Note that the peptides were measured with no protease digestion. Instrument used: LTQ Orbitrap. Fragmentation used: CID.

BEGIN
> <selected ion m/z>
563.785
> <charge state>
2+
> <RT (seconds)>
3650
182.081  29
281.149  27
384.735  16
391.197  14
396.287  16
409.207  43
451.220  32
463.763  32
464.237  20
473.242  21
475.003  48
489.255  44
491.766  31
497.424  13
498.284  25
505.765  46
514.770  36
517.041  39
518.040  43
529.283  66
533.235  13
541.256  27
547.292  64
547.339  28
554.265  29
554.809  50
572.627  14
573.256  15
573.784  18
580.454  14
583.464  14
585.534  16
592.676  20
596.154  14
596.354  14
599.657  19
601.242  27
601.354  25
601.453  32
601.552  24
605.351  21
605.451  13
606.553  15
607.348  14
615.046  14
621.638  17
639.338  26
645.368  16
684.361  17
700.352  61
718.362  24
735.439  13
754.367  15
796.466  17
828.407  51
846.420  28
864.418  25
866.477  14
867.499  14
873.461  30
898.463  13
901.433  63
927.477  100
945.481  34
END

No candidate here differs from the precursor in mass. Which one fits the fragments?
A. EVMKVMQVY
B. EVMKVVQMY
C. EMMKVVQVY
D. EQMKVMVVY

Option C. Matches among the b and y ions: 8 for A, 4 for B, 10 for C and 5 for D.

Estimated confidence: very strong, 99%
Peak identities: 182.081 is y1, 281.149 is y2, 391.197 is y3-18, 409.207 is y3, 464.237 is b8-18^2, 473.242 is b8^2, 607.348 is y5, 700.352 is b6-18, 718.362 is b6, 735.439 is y6, 828.407 is b7-18, 846.420 is b7, 866.477 is y7, 927.477 is b8-18, 945.481 is b8
Likely interfering peptide: LLFDRPMHV, charge 2, m/z 564.31; its peaks: 639.338 is y5, 645.368 is b5, 754.367 is y6, 873.461 is b7, 901.433 is y7